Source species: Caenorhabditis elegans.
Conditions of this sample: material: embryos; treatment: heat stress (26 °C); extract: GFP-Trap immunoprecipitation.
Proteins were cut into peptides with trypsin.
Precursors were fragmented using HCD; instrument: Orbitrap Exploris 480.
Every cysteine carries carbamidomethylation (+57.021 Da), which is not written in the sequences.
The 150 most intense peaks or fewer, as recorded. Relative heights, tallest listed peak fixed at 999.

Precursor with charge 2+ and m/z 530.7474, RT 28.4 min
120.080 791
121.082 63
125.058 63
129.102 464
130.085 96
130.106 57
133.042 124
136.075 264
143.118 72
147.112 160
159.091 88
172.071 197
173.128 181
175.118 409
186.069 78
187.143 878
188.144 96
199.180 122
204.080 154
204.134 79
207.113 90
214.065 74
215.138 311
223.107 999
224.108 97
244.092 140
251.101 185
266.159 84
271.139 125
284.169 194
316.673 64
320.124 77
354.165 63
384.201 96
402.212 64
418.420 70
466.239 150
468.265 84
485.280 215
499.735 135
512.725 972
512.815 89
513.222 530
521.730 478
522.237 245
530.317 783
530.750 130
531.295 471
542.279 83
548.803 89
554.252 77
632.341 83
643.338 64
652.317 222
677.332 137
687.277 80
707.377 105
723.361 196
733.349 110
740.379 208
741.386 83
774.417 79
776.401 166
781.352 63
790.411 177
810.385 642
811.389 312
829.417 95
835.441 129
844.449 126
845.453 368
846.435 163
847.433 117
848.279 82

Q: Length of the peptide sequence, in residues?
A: It has 8 residues.

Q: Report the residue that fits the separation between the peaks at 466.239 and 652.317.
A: They sit 186.078 apart, and that matches tryptophan (W) (residue mass 186.079).

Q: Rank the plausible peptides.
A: SYSAWYQR
Probability: 0.98

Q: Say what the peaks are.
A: a2 (223.107); y6 (810.385); y1 (175.118); y6 iso1 (811.389); imm Y (136.075); y4 (652.317); b2 (251.101); y3 (466.239); a2 iso1 (224.108); imm W (159.091); b3-H2O (320.124)

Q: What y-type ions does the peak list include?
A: y1, y3, y4 and y6.

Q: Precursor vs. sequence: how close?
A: The m/z calculates to 530.7460, so the error is +2.7 ppm.